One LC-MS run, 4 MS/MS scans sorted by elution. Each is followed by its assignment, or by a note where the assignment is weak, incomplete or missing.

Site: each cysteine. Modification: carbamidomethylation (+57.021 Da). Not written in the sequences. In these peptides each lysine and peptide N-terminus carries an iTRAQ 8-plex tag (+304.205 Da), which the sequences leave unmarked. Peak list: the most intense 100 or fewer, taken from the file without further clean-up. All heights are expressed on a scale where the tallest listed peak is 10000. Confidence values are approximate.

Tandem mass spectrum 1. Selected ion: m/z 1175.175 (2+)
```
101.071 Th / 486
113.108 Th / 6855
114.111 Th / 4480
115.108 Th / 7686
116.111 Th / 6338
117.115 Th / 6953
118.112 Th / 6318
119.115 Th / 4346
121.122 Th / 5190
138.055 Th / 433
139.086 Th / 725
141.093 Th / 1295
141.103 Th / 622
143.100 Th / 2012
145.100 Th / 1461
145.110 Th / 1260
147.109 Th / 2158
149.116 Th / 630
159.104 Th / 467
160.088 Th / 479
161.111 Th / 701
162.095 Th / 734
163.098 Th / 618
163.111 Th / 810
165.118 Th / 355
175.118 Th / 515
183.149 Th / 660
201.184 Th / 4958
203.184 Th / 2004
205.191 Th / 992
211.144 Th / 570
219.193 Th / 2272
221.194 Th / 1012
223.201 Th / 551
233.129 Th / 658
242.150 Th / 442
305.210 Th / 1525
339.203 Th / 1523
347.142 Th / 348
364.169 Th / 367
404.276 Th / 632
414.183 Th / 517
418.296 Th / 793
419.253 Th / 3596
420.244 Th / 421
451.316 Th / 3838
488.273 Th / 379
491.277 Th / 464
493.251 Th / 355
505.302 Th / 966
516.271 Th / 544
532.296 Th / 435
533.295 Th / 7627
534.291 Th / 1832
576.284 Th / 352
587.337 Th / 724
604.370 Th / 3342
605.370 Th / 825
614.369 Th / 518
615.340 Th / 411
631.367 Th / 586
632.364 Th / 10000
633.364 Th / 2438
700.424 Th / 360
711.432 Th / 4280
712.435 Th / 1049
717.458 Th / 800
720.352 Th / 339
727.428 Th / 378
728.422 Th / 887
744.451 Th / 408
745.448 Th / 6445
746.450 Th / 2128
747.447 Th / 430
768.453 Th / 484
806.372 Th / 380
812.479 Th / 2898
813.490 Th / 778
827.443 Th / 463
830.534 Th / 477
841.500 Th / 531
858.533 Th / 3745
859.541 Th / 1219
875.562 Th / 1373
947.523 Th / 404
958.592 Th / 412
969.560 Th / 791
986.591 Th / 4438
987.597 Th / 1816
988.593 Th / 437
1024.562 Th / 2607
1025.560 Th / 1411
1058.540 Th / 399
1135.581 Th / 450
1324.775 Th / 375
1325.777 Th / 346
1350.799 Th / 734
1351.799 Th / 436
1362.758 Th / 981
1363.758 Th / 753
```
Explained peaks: 451.32 (y1 +K), 711.43 (y3 +PY), 812.48 (y4 +T), 1024.56 (y6 +PD), 1362.76 (y9 +PLQ), 419.25 (b1 +N), 533.30 (b2 +N), 632.36 (b3 +V), 745.45 (b4 +I), 858.53 (b5 +L), 986.59 (b6 +Q), 1324.78 (b9 +PLQ), 1135.58 (y7-NH3), 516.27 (b2-NH3), 615.34 (b3-NH3), 728.42 (b4-NH3), 841.50 (b5-NH3), 969.56 (b6-NH3), 505.30 (a2), 604.37 (a3), 717.46 (a4), 830.53 (a5), 958.59 (a6), 183.15 (internal PL-CO), 211.14 (internal PL), 242.15 (internal LQ), 339.20 (internal LQP), 101.07 (immonium Q), 305.21 (cleaved tag), 113.11 (reporter), 114.11 (reporter), 115.11 (reporter), 116.11 (reporter), 117.12 (reporter), 118.11 (reporter), 119.12 (reporter), 121.12 (reporter), 605.37 (a3 M+1), 633.36 (b3 M+1), 712.44 (y3 M+1), 746.45 (b4 M+1), 747.45 (b4 M+2), 859.54 (b5 M+1), 987.60 (b6 M+1), 988.59 (b6 M+2), 1025.56 (y6 M+1), 1325.78 (b9 M+1), 1363.76 (y9 M+1)
Candidates, best first:
* NNVILQPLQPDTPYK at M+1	0.99
Intensity explained: 74%
Species: Homo sapiens

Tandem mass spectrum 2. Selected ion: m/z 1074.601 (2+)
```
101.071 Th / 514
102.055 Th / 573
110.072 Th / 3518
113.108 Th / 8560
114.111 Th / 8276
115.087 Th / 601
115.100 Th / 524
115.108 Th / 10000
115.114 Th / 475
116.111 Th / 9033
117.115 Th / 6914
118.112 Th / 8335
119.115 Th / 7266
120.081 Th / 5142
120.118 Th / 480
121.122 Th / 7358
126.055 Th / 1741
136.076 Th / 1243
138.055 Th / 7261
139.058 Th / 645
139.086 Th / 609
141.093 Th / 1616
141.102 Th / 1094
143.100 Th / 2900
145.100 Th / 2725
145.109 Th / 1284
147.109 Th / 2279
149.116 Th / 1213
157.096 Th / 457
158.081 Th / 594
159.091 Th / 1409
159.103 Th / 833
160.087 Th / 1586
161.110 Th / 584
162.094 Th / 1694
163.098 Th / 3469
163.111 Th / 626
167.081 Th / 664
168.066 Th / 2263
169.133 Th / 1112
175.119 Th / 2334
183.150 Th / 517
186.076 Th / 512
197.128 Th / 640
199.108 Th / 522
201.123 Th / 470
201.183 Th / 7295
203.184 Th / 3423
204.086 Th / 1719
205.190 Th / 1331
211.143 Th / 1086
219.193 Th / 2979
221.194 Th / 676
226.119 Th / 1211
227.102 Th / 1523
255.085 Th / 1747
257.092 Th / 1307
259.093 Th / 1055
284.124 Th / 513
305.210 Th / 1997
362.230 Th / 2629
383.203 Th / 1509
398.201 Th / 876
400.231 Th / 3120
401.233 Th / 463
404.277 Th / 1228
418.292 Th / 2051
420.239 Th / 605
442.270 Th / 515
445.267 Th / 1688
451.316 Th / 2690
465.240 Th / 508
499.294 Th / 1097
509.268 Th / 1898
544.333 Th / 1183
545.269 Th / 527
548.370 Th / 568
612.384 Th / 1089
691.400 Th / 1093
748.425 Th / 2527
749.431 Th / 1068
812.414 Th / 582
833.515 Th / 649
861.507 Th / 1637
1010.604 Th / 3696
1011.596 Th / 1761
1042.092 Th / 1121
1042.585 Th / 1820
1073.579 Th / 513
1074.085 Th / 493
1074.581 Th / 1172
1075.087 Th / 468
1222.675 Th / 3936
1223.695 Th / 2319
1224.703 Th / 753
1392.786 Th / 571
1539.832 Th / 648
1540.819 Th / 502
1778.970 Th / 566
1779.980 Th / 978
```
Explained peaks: 175.12 (y1 +R), 400.23 (y3 +PQ), 499.29 (y4 +V), 612.38 (y5 +L), 1010.60 (y9), 1222.68 (y11 +PD), 1392.79 (y13 +GI), 1539.83 (y14 +F), 362.23 (b1 +G), 509.27 (b2 +M(ox)), 812.41 (b5 +VFG), 383.20 (y3-NH3), 445.27 (b2-CH4SO), 748.43 (b5-CH4SO), 861.51 (b6-CH4SO), 1042.09 (prec-CH4SO(2+)), 1074.09 (prec(2+)), 101.07 (immonium Q), 102.06 (immonium E), 305.21 (cleaved tag), 113.11 (reporter), 114.11 (reporter), 115.11 (reporter), 115.11 (reporter), 116.11 (reporter), 117.12 (reporter), 118.11 (reporter), 119.12 (reporter), 120.12 (reporter), 121.12 (reporter), 401.23 (y3 M+1), 749.43 (b5-CH4SO M+1), 1042.59 (prec-CH4SO(2+) M+1), 1074.58 (prec(2+) M+1), 1075.09 (prec(2+) M+2)
Candidates, best first:
* GM(ox)VFGIPDGVLELVPQR at M+1	0.99
Intensity explained: 52%
Species: Homo sapiens

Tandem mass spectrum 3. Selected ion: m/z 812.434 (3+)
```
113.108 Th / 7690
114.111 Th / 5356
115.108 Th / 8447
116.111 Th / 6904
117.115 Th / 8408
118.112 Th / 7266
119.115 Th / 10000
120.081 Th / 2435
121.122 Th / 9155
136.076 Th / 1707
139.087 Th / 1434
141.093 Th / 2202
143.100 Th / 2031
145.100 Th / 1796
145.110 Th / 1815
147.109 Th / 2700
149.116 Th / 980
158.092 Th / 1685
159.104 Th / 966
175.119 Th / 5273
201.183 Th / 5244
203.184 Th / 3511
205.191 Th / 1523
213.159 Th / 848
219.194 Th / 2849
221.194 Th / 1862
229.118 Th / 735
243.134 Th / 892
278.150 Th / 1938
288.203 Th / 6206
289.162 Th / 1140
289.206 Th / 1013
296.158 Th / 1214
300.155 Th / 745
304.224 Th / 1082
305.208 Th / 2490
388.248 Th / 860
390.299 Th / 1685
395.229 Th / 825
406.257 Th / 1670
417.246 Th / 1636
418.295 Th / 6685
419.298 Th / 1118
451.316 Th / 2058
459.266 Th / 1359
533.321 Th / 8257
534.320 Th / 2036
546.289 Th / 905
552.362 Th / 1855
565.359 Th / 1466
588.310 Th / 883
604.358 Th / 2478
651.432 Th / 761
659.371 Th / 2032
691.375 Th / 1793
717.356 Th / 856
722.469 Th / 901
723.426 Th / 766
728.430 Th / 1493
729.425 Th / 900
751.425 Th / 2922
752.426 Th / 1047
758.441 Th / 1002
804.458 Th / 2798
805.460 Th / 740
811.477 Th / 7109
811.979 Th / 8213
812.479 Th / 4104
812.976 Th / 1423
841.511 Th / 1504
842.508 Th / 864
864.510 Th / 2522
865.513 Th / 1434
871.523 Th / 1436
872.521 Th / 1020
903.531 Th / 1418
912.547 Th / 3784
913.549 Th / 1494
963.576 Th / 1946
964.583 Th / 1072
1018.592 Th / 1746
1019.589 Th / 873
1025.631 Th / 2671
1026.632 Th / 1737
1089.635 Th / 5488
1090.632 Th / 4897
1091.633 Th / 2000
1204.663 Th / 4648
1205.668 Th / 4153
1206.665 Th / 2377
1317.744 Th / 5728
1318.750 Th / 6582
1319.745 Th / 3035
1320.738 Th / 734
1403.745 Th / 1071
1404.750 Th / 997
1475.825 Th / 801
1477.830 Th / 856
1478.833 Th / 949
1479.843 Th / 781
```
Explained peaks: 175.12 (y1 +R), 289.16 (y2 +N), 459.27 (y4 +GI), 588.31 (y5 +E), 717.36 (y6 +E), 406.26 (b1 +T), 158.09 (y1-NH3), 113.11 (reporter), 114.11 (reporter), 115.11 (reporter), 116.11 (reporter), 117.12 (reporter), 118.11 (reporter), 119.12 (reporter), 121.12 (reporter)
Candidates, best first:
* TPM(ox)GIVLDALEQQEEGINR at M+2	0.65
* TP(ox)MGIVLDALEQQEEGINR at M+2	0.15

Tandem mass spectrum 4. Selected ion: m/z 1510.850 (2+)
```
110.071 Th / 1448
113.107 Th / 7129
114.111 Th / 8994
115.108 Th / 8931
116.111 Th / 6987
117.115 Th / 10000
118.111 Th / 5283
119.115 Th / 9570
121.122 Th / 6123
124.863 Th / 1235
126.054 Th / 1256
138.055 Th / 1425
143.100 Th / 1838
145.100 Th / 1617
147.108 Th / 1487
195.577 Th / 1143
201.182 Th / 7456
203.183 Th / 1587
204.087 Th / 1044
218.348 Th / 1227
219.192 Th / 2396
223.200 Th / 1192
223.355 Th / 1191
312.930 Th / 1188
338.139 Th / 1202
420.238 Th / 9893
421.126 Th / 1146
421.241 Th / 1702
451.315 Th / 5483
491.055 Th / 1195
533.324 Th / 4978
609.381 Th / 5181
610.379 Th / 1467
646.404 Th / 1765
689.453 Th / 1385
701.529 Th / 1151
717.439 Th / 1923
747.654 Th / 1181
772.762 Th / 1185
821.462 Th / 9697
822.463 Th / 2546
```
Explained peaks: 451.32 (y1 +K), 609.38 (y3 +SA), 821.46 (y5 +PD), 420.24 (b1 +D), 533.32 (b2 +I), 646.40 (b3 +L), 717.44 (b4 +A), 110.07 (immonium H), 113.11 (reporter), 114.11 (reporter), 115.11 (reporter), 116.11 (reporter), 117.12 (reporter), 118.11 (reporter), 119.12 (reporter), 121.12 (reporter), 421.24 (b1 M+1), 610.38 (y3 M+1), 822.46 (y5 M+1)
Candidates, best first:
* DILATNGVIHYIDELLIPDSAK at M+2	0.70
* DILATN(deam)GVIHYIDELLIPDSAK at M+1	0.15
Species: Homo sapiens

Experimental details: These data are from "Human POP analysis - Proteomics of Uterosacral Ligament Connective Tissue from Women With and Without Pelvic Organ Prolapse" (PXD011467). Species sampled: Homo sapiens. Recorded for this sample: material: uterosacral ligament connective tissue. Protein digestion was performed with trypsin. The instrument in this experiment was Q Exactive.